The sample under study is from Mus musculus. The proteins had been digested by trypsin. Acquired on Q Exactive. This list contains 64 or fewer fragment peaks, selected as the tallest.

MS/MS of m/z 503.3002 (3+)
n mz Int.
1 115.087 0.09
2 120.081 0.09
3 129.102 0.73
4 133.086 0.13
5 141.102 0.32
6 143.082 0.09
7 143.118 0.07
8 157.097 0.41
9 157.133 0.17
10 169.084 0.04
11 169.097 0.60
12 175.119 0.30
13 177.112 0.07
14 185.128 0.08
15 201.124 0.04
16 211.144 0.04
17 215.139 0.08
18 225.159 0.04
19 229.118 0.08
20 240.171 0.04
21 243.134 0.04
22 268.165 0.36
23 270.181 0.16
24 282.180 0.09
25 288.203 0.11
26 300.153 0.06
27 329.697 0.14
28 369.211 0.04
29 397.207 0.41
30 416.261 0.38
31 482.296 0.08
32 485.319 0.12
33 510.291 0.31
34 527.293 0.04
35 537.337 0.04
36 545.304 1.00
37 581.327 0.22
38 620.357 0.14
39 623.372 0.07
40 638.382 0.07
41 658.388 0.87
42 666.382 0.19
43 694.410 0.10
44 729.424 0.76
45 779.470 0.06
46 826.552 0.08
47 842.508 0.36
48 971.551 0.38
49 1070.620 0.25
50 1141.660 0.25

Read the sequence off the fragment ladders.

Given a precursor m/z of 503.3002 and a charge of 3+, the neutral mass equals 1506.879 Da.

y series, read from the C-terminus, starting from water plus a proton (19.018):
y1 175.119: +156.101 = R
y2 288.203: +113.084 = L/I
y3 416.261: +128.058 = Q
y4 545.304: +129.043 = E
y5 658.388: +113.084 = L/I
y6 729.424: +71.036 = A
y7 842.508: +113.084 = L/I
y8 971.551: +129.043 = E
y9 1070.620: +99.069 = V
y10 1141.660: +71.040 = A
Mass difference, last y ion to MH+: 366.23 = an unread stretch

b ions read from the N-terminal end; the starting point is a proton (1.007):
b ion 157.097: +156.090 = a gap that could be R, or G + V
b ion 270.181: +113.084 = L/I
b ion 537.337: +267.156 = an unread stretch
b ion 666.382: +129.045 = E
b ion 779.470: +113.088 = L/I

From b 270.181, y 1141.660 and the neutral mass: 97.05 = P

Sequence with mass gaps: <gap 156.090>LPAVELALEQLR. L is written for L/I.

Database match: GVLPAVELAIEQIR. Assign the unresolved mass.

- GV: calculated 156.090, observed 156.090
Whole peptide: calculated 1506.877 Da, measured 1506.879.

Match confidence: 0.99
Fragment ions: {"a2": 129.102, "PA-CO internal": 141.102, "b2": 157.097, "LA-CO internal": 157.133, "PA internal": 169.097, "y1": 175.119, "LA internal": 185.128, "VE-CO internal": 201.124, "LP internal": 211.144, "EL-CO internal": 215.139, "VE internal": 229.118, "EL internal": 243.134, "PAV internal": 268.165, "b3": 270.181, "LPA internal": 282.180, "y2": 288.203, "AVE internal": 300.153, "y5++": 329.697, "PAVE internal": 397.207, "y3": 416.261, "PAVEL internal": 510.291, "y4-H2O": 527.293, "b6": 537.337, "y4": 545.304, "PAVELA internal": 581.327, "a7": 638.382, "y5": 658.388, "b7": 666.382, "y6": 729.424, "b8": 779.470, "y7": 842.508, "y8": 971.551, "y9": 1070.620, "y10": 1141.660}